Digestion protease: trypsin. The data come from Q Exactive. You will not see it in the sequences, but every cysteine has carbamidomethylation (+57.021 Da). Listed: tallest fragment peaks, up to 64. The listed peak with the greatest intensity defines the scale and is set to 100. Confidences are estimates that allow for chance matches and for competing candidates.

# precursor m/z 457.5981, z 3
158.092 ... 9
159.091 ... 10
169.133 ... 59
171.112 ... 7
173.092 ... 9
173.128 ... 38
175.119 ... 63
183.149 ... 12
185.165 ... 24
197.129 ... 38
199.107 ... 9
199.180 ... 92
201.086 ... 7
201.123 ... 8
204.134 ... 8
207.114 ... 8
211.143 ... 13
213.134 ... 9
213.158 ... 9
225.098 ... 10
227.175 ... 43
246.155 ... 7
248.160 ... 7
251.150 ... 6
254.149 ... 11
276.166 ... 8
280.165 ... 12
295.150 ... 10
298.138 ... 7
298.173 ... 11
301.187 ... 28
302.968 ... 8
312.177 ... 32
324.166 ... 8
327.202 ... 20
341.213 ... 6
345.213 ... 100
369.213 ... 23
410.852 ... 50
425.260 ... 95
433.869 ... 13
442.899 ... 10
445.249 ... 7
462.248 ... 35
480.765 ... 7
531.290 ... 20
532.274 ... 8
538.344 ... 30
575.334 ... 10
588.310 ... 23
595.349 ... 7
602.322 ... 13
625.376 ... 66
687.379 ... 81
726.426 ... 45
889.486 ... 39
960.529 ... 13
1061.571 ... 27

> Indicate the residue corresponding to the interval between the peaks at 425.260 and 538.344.
The interval measures 113.084 and matches leucine or isoleucine (L/I), residue mass 113.084.

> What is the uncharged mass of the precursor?
1369.772 Da, where the mass equals 3 times (m/z − 1.00728).

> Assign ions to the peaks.
y1 +R = 175.119, y2 +H = 312.177, y3 +L = 425.260, y3++ = 213.134, y4 +I = 538.344, y5 +S = 625.376, y6 +T = 726.426, y7 +Y = 889.486, y7++ = 445.249, y8 +A = 960.529, y8++ = 480.765, y9 +T = 1061.571, y9++ = 531.290, b2 +LP = 211.143, y1-NH3 = 158.092, y2-NH3 = 295.150, a2 = 183.149, internal PVT-H2O = 280.165, internal PVT = 298.173, internal PVTA = 369.213, internal PVTAY = 532.274

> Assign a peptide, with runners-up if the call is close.
LPVTAYTSILHR - very strong, 99%